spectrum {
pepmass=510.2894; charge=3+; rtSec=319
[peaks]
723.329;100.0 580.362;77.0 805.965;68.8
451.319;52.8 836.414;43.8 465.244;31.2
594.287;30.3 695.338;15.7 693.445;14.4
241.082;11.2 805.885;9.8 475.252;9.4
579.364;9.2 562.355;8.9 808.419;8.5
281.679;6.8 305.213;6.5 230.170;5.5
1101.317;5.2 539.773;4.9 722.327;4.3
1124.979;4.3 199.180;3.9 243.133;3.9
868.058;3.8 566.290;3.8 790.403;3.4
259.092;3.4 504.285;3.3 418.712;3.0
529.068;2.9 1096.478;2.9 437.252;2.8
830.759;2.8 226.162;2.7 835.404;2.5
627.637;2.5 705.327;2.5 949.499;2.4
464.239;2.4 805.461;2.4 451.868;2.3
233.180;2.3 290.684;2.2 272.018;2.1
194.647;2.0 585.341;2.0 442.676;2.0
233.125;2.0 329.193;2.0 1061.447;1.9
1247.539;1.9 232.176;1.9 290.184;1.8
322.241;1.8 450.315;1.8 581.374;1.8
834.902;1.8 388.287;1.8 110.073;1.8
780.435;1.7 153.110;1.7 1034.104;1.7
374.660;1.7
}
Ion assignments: y1 2+ at 226.162, EE-H2O internal at 241.082, EL internal at 243.133, EE internal at 259.092, y2-H2O 2+ at 281.679, y2 2+ at 290.684, cleaved tag at 305.213, a1 at 437.252, y1 at 451.319, b1 at 465.244, parent-H2O 3+ at 504.285, y2-H2O at 562.355, a2 at 566.290, y2 at 580.362, b2 at 594.287, y3 at 693.445, a3 at 695.338, b3 at 723.329, a4 at 808.419, b4 at 836.414, b5 at 949.499
Candidates:
#1 (+304.21)-C(+57.02)EELLEK(+304.21), 80%
#2 (+304.21)-C(+57.02)EELIEK(+304.21), 20%

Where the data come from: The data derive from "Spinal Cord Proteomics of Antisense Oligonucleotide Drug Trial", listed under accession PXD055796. Organism of origin: Homo sapiens. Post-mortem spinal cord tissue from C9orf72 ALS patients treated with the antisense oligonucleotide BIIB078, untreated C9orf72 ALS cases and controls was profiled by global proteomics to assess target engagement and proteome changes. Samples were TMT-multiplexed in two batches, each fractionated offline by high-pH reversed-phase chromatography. The protease used was trypsin. Spectra were acquired by HCD fragmentation; the instrument was Orbitrap Astral.